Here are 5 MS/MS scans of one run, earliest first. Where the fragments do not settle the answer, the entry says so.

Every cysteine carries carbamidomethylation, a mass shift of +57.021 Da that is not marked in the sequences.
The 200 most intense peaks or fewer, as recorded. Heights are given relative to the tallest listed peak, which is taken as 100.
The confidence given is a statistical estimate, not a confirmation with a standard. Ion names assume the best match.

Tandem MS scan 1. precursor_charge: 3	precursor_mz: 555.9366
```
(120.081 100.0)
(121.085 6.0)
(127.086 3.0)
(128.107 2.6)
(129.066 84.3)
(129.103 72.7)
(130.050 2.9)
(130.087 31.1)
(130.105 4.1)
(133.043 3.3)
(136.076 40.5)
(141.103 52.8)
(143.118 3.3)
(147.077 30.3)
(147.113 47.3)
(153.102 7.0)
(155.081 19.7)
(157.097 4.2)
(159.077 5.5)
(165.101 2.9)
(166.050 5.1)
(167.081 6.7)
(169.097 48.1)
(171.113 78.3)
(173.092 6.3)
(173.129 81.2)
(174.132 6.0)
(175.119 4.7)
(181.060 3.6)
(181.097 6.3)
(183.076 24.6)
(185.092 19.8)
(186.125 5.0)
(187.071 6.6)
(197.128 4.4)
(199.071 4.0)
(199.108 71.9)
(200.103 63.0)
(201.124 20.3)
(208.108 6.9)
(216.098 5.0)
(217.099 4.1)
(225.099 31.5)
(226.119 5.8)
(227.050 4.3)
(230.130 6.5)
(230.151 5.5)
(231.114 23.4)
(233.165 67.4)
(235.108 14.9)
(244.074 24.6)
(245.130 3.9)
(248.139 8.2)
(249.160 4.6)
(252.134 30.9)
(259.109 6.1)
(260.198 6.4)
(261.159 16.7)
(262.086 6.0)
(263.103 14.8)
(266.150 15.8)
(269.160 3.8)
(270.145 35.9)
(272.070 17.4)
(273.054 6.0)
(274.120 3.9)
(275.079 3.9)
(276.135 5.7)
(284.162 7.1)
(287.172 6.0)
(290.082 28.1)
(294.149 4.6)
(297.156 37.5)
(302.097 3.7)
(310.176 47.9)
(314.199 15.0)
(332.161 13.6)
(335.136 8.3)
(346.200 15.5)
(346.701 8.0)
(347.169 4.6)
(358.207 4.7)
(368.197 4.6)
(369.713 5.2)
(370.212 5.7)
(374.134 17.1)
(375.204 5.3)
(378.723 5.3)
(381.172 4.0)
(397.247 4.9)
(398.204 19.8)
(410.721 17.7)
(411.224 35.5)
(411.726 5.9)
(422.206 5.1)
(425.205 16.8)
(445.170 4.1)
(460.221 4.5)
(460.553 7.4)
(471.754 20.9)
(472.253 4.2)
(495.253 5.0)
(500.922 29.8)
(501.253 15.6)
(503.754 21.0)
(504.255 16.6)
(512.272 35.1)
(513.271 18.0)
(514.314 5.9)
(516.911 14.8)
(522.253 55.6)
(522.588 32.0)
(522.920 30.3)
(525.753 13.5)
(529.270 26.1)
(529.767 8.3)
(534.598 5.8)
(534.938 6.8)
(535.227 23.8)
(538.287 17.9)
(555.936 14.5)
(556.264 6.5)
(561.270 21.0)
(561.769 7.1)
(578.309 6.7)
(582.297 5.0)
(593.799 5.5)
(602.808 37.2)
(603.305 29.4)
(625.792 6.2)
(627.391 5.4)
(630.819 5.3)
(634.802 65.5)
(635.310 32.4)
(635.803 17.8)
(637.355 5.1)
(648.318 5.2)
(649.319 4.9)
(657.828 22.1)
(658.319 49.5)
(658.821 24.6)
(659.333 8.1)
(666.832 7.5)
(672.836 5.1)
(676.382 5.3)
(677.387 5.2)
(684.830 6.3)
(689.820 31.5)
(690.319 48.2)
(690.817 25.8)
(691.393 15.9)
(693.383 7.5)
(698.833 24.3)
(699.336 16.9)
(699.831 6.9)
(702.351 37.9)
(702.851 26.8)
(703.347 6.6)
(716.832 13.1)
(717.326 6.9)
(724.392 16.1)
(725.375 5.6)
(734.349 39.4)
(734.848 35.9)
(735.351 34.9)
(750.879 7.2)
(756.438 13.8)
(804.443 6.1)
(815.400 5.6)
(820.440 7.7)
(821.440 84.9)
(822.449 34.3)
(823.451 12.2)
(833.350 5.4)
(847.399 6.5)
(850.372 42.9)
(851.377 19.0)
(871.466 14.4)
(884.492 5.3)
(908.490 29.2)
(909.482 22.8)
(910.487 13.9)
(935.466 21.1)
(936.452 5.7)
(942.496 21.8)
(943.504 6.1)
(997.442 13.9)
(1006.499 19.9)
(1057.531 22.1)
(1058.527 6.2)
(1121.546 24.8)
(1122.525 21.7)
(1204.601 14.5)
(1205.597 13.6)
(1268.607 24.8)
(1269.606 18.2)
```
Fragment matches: 147.113 y1+, 294.149 y2+, 422.206 y4+, 578.309 y5+, 691.393 y6+, 346.200 y6++, 820.440 y7+, 410.721 y7++, 935.466 y8+, 1006.499 y9+, 503.754 y9++, 561.270 y10++, 1268.607 y11+, 634.802 y11++, 698.833 y12++, 734.349 y13++, 522.253 y14+++, 199.108 b2+, 270.145 b3+, 398.204 b4+, 129.103 y1-H2O+, 130.087 y1-NH3+, 230.151 y2-CH4SO+, 358.207 y4-CH4SO+, 514.314 y5-CH4SO+, 627.391 y6-CH4SO+, 314.199 y6-CH4SO++, 756.438 y7-CH4SO+, 378.723 y7-CH4SO++, 871.466 y8-CH4SO+, 942.496 y9-CH4SO+, 471.754 y9-CH4SO++, 1057.531 y10-CH4SO+, 529.270 y10-CH4SO++, 1204.601 y11-CH4SO+, 625.792 y11-H2O++, 666.832 y12-CH4SO++, 689.820 y12-H2O++, 690.319 y12-NH3++, 702.351 y13-CH4SO++, 181.097 b2-H2O+, 252.134 b3-H2O+, 171.113 a2+, 370.212 a4+, 555.936 precursor+++, 297.156 PAQ internal, 302.097 DAD internal, 347.169 AQF internal, 120.081 immonium F, 121.085 immonium F isotope, 130.105 y1-H2O+ isotope, 346.701 y6++ isotope, 472.253 y9-CH4SO++ isotope, 504.255 y9++ isotope, 522.588 y14+++ isotope, 522.920 y14+++ 2nd isotope, 529.767 y10-CH4SO++ isotope, 561.769 y10++ isotope, 690.817 y12-NH3++ isotope, 699.336 y12++ isotope, 702.851 y13-CH4SO++ isotope, 703.347 y13-CH4SO++ 2nd isotope, 734.848 y13++ isotope, 735.351 y13++ 2nd isotope, 943.504 y9-CH4SO+ isotope, 1058.527 y10-CH4SO+ isotope, 1205.597 y11-CH4SO+ isotope, 1269.606 y11+ isotope
Sequences that fit: {"TPAQFDADELRGAM(+15.99)K": "99%"}
Calculated mass: 1664.7828 Da | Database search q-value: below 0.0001 | Order not fixed by the main ion series: G12-A13

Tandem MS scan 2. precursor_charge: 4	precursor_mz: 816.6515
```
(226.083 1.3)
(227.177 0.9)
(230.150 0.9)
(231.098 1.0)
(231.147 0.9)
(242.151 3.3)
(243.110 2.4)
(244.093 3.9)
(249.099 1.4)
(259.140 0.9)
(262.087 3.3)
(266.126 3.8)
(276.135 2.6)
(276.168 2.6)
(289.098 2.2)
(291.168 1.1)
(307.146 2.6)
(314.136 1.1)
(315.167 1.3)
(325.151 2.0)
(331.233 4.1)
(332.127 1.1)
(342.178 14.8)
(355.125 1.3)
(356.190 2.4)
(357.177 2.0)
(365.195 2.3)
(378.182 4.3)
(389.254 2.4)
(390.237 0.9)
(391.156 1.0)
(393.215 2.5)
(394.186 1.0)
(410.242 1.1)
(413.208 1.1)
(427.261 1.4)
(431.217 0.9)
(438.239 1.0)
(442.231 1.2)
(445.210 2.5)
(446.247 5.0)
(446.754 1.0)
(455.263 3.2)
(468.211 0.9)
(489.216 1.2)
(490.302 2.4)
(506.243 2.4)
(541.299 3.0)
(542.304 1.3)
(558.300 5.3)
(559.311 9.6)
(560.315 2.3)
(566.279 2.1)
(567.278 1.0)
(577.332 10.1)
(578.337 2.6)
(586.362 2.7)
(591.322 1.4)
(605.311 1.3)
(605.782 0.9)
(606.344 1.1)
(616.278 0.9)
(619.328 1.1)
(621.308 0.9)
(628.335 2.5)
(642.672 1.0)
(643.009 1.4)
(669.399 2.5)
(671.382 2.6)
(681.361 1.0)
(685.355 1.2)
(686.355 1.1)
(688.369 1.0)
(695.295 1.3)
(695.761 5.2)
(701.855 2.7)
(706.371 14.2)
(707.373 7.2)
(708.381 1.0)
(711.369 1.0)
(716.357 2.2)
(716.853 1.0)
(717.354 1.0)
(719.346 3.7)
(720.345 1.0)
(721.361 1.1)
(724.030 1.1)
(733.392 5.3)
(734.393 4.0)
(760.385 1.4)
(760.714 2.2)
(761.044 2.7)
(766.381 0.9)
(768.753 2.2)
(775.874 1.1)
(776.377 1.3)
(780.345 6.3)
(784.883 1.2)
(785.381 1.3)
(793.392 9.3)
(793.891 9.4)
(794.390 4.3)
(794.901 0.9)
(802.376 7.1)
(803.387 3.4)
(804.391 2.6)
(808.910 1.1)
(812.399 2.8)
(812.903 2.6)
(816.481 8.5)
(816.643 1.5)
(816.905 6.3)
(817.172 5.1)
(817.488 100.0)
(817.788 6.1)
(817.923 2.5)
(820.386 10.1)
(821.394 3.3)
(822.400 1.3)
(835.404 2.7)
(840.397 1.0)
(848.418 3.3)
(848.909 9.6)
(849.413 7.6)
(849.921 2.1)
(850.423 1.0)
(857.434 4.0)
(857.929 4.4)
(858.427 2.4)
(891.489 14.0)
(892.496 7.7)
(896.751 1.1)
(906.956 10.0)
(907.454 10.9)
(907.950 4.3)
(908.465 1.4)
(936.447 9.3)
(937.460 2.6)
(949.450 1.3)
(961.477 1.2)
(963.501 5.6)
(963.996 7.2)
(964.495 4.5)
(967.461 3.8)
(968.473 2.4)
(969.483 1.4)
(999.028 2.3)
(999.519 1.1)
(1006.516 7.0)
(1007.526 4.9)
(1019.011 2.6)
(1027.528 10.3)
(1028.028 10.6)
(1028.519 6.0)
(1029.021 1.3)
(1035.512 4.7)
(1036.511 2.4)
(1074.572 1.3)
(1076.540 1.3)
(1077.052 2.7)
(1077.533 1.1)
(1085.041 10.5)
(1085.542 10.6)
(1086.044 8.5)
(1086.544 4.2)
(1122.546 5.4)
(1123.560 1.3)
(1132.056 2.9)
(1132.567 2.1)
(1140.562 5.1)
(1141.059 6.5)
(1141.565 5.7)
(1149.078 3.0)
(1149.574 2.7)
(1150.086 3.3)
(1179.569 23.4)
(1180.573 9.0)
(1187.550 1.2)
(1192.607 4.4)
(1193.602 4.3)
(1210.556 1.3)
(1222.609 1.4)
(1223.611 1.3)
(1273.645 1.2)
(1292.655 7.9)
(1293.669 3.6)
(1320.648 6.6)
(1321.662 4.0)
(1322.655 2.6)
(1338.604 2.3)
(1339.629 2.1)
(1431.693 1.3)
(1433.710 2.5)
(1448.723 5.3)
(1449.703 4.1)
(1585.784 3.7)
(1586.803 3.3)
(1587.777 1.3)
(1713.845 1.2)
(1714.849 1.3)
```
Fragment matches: 276.168 y2+, 389.254 y3+, 490.302 y4+, 577.332 y5+, 706.371 y6+, 891.489 y8+, 446.247 y8++, 1006.516 y9+, 1192.607 y10+, 1320.648 y11+, 1448.723 y12+, 1585.784 y13+, 793.392 y13++, 1713.845 y14+, 857.434 y14++, 906.956 y15++, 963.501 y16++, 642.672 y16+++, 999.028 y17++, 1027.528 y18++, 685.355 y18+++, 1085.041 y19++, 1149.078 y20++, 766.381 y20+++, 1222.609 y21++, 230.150 b2+, 559.311 b5+, 719.346 b6+, 820.386 b7+, 967.461 b8+, 1210.556 b10+, 605.782 b10++, 1338.604 b12+, 775.874 b14++, 259.140 y2-NH3+, 688.369 y6-H2O+, 1431.693 y12-NH3+, 716.357 y12-NH3++, 784.883 y13-NH3++, 848.418 y14-H2O++, 848.909 y14-NH3++, 1019.011 y18-NH3++, 1076.540 y19-NH3++, 1140.562 y20-NH3++, 442.231 b4-H2O+, 541.299 b5-H2O+, 802.376 b7-H2O+, 949.450 b8-H2O+, 812.399 precursor-NH3++++, 231.098 TE internal, 242.151 GAL internal, 244.093 QD internal, 262.087 CT internal, 266.126 QH internal, 276.135 FQ internal, 315.167 GKE internal, 357.177 DGAL internal, 365.195 VQH internal, 394.186 QHQ internal, 431.217 TETV internal, 542.304 b5-H2O+ isotope, 560.315 b5+ isotope, 578.337 y5+ isotope, 643.009 y16+++ isotope, 707.373 y6+ isotope, 708.381 y6+ 2nd isotope, 716.853 y12-NH3++ isotope, 717.354 y12-NH3++ 2nd isotope, 720.345 b6+ isotope, 776.377 b14++ isotope, 785.381 y13-NH3++ isotope, 793.891 y13++ isotope, 794.390 y13++ 2nd isotope, 803.387 b7-H2O+ isotope, 804.391 b7-H2O+ 2nd isotope, 821.394 b7+ isotope, 822.400 b7+ 2nd isotope, 849.413 y14-NH3++ isotope, 849.921 y14-NH3++ 2nd isotope, 850.423 y14-NH3++ 3rd isotope, 857.929 y14++ isotope, 858.427 y14++ 2nd isotope, 892.496 y8+ isotope, 907.454 y15++ isotope, 907.950 y15++ 2nd isotope, 963.996 y16++ isotope, 964.495 y16++ 2nd isotope, 968.473 b8+ isotope, 969.483 b8+ 2nd isotope, 1007.526 y9+ isotope, 1028.028 y18++ isotope, 1085.542 y19++ isotope, 1086.044 y19++ 2nd isotope, 1086.544 y19++ 3rd isotope, 1141.059 y20-NH3++ isotope, 1141.565 y20-NH3++ 2nd isotope, 1149.574 y20++ isotope, 1150.086 y20++ 2nd isotope, 1193.602 y10+ isotope, 1321.662 y11+ isotope, 1322.655 y11+ 2nd isotope, 1714.849 y14+ isotope
Sequences that fit: {"KTETVCTFQDGALVQHQQWDGKESTITR": "99%"}
Calculated mass: 3262.5677 Da | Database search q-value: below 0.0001 | Order not fixed by the main ion series: K1-T2, E3-V5, G21-K22, T27-R28

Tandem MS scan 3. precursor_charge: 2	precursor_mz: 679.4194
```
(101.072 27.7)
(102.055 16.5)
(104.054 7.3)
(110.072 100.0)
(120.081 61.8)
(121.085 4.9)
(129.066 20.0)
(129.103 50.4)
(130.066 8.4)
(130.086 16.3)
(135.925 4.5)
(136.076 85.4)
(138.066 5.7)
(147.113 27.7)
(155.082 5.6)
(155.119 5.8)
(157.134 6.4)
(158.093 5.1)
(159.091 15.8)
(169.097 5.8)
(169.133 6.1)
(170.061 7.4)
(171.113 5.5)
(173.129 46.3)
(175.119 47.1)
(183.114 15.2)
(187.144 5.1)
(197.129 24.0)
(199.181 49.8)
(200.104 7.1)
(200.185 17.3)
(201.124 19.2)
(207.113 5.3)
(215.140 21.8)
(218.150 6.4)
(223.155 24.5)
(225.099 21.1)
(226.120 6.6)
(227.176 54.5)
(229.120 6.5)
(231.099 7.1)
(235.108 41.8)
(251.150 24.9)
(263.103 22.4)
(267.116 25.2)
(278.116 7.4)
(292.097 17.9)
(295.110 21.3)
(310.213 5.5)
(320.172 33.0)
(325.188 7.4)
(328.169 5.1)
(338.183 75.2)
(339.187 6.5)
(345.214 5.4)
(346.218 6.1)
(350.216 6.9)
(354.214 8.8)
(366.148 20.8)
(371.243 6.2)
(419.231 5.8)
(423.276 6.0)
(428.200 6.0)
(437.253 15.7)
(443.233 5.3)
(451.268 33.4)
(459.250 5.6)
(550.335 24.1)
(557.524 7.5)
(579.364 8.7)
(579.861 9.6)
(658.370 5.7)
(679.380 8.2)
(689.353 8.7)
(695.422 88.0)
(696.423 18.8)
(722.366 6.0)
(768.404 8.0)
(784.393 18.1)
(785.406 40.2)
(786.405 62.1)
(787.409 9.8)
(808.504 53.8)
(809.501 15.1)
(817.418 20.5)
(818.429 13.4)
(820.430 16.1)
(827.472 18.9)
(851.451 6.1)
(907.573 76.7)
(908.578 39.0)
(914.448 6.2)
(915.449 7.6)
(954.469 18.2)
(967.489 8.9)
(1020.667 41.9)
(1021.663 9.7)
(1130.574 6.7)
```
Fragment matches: 175.119 y1+, 371.243 y3+, 695.422 y6+, 808.504 y7+, 907.573 y8+, 1020.667 y9+, 579.364 y10++, 201.124 b2+, 338.183 b3+, 451.268 b4+, 550.335 b5+, 158.093 y1-NH3+, 354.214 y3-NH3+, 183.114 b2-H2O+, 320.172 b3-H2O+, 173.129 a2+, 310.213 VLP internal, 325.188 PVQ internal, 437.253 SHLV internal, 101.072 immonium Q, 110.072 immonium H, 339.187 b3+ isotope, 579.861 y10++ isotope, 696.423 y6+ isotope, 809.501 y7+ isotope, 908.578 y8+ isotope, 1021.663 y9+ isotope
Sequences that fit: {"ISHLVLPVQPVR": "99%"}
Calculated mass: 1356.8242 Da | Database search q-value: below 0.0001 | Order not fixed by the main ion series: I1-S2, P7-Q9, P10-V11

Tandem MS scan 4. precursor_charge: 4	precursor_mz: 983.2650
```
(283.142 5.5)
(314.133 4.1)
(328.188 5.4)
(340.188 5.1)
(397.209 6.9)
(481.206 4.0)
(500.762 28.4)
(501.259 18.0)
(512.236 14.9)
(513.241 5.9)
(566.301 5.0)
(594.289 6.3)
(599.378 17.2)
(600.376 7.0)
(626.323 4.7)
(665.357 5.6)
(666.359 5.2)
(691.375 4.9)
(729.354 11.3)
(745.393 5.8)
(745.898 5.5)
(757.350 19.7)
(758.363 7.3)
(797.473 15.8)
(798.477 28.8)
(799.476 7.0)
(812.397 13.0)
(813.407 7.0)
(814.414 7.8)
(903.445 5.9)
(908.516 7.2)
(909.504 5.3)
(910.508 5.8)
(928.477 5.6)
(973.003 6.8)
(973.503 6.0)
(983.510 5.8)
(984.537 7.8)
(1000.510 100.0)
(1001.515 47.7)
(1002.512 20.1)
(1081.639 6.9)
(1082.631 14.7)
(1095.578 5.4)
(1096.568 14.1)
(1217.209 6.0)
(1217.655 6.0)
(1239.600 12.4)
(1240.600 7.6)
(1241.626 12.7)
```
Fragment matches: 691.375 y6+, 903.445 y8+, 1000.510 y9+, 500.762 y9++, 814.414 y16++, 1217.655 b11+, 745.393 b14++, 1095.578 b21++, 1096.568 y10-NH3+, 928.477 b18-NH3++, 283.142 ANP internal, 328.188 LVD internal, 481.206 PPDGN internal, 594.289 PPDGNL internal, 501.259 y9++ isotope, 745.898 b14++ isotope, 1001.515 y9+ isotope, 1002.512 y9+ 2nd isotope
Sequences that fit: {"VDKVIQAQTAYSANPASQAFVLVDASAALPPDGNLYPK": "60%"}

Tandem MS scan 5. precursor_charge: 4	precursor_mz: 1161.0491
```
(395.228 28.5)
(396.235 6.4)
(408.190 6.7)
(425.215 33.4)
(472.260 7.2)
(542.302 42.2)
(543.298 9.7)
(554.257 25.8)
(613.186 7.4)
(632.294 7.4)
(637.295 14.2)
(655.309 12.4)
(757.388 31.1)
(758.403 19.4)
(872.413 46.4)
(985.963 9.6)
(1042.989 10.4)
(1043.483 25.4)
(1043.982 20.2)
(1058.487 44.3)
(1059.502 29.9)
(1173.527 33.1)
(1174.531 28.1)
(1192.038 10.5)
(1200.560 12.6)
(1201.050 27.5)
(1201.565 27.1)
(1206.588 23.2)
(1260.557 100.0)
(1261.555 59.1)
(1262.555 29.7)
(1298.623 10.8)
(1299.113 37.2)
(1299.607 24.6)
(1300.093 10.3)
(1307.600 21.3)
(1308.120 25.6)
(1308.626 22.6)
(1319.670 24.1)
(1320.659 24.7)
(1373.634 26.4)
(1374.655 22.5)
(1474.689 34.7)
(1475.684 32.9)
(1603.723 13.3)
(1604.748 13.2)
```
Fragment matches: 395.228 y3+, 542.302 y4+, 757.388 y6+, 872.413 y7+, 1058.487 y8+, 1173.527 y9+, 1260.557 y10+, 1373.634 y11+, 1474.689 y12+, 1603.723 y13+, 1206.588 b11+, 1319.670 b12+, 1042.989 b18++, 1200.560 b21++, 1307.600 b23++, 472.260 b5-H2O+, 632.294 b6-H2O+, 1192.038 b21-NH3++, 1298.623 b23-H2O++, 1299.113 b23-NH3++, 425.215 PAQQ internal, 554.257 PAQQE internal, 655.309 PAQQET internal, 396.235 y3+ isotope, 1043.483 b18++ isotope, 1043.982 b18++ 2nd isotope, 1174.531 y9+ isotope, 1261.555 y10+ isotope, 1262.555 y10+ 2nd isotope, 1299.607 b23-NH3++ isotope, 1475.684 y12+ isotope
Sequences that fit: {"GLATFCLDKEALKDEYDDLSDLTPAQQETLSDWDSQFTFK": "90%"}
Calculated mass: 4640.1429 Da | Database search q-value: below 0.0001 | Order not fixed by the main ion series: G1-A11, K13-D18, L19-D21, L22-T23, P24-Q27, S35-Q36, T38-K40

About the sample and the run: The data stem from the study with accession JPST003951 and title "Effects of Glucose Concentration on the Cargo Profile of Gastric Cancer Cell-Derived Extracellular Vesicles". Species of origin: Mus musculus. EVs isolated from conditioned media of GAN-KP cells; proteins analysed by LC-MS/MS on a Q Exactive and searched against SwissProt Mus musculus. Sample details: strain: GAN-KP gastric cancer cells; material: extracellular vesicles from conditioned medium. Digest: trypsin. The measurements were made on Q Exactive.